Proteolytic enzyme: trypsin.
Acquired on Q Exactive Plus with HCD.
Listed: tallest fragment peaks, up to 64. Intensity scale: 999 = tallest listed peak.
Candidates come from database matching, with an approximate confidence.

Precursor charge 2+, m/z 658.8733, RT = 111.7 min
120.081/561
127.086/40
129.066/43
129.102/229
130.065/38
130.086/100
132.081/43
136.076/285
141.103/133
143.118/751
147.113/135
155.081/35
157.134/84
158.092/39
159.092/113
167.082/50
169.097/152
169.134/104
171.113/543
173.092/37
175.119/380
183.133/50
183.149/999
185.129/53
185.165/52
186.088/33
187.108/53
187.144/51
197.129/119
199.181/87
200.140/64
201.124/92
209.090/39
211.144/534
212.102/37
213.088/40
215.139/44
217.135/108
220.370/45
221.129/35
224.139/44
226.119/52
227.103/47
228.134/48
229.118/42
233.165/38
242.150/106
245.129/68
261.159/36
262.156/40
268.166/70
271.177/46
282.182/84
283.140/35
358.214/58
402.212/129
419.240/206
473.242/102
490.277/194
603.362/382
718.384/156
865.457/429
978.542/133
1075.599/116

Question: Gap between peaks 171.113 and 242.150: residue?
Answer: The gap comes to 71.037. The residue that fits is alanine (A), residue mass 71.037.

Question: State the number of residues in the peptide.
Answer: 12 amino acid residues.

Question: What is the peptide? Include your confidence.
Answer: GLAPLFDLAPFR
Probability: 99%

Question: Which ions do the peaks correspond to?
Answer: 183.149 int(PL-CO), 143.118 a2, 120.081 immonium F, 171.113 b2, 211.144 int(PL), 865.457 y7, 603.362 y5, 175.119 y1, 419.240 y3, 490.277 y4, 718.384 y6, 169.097 int(AP), 978.542 y8, 141.103 int(AP-CO), 402.212 y3-NH3, 1075.599 y9, 217.135 int(PF-CO), 242.150 b3, 473.242 int(PLFD), 201.124 int(DL-CO), 282.182 int(LAP), 157.134 int(LA-CO), 245.129 int(PF), 358.214 int(PLF), 185.129 int(LA), 224.139 b3-H2O, 229.118 int(DL), 158.092 y1-NH3, 233.165 int(LF-CO), 261.159 int(LF)

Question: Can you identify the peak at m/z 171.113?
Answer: That peak, m/z 171.113, is b2: the first 2 residues (GL), charge 1+.

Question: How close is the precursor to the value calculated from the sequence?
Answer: m/z (calc) = 658.8717; error = +2.4 ppm.

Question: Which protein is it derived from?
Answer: FAS1-like dehydratase domain-containing protein (AW09_003030, A0A080LTL9, Candidatus Accumulibacter), residues 241 to 252 (not unique: other genes encoding it, 2).